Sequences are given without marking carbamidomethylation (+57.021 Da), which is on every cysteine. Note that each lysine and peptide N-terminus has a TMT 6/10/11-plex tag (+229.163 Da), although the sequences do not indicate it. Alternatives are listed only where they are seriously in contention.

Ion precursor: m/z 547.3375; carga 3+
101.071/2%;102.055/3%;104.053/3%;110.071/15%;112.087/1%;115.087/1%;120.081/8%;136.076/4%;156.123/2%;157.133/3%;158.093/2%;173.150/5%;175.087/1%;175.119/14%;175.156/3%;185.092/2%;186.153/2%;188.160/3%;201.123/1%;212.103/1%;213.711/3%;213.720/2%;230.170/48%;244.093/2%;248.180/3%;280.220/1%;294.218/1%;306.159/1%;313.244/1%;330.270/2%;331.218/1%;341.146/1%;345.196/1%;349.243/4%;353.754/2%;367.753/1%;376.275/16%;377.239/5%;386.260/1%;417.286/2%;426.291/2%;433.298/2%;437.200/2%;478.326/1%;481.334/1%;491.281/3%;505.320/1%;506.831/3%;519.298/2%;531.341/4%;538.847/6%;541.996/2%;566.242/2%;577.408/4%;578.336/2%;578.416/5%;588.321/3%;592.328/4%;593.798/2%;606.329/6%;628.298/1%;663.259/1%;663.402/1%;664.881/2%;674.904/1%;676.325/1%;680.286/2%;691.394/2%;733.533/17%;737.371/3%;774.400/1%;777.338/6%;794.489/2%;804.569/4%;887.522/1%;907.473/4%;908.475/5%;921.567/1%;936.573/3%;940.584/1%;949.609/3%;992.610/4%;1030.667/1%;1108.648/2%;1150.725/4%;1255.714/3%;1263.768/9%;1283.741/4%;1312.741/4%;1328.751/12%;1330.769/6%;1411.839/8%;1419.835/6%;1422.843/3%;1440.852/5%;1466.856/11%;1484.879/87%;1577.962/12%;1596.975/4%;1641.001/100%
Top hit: FNTVTDKK
Probability: 75%
Runners-up: anything else, probability 25%
Observed mass: 1638.991 Da
Ion assignments: 120.081: F immonium | 230.170: cleaved tag | 349.243: a1 | 376.275: y1 | 377.239: b1 | 491.281: b2 | 592.328: b3 | 663.402: a4 | 691.394: b4 | 733.533: y2 | 907.473: b6 | 949.609: y4 | 1030.667: y5-H2O | 1263.768: y7

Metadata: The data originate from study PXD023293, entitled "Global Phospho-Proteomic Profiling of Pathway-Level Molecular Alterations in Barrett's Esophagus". Sample from Homo sapiens. Biopsies lysed in 8 M urea, homogenized, reduced/alkylated, trypsin digested, TMT-11plex labelled and pooled; offline reverse-phase fractionation (discovery cohort); TiO2 phosphopeptide enrichment; Easy nLC 1200 nanoflow LC on Q Exactive HF-X, HCD; MaxQuant search. Conditions of this sample: material: esophageal biopsy; multiplexed: Barrett's esophagus, paired adjacent normal and non-Barrett's control biopsies. Digestion: trypsin. Which instrument? Q Exactive HF-X. Charge deconvolution was applied to those fragments whose charge was readable.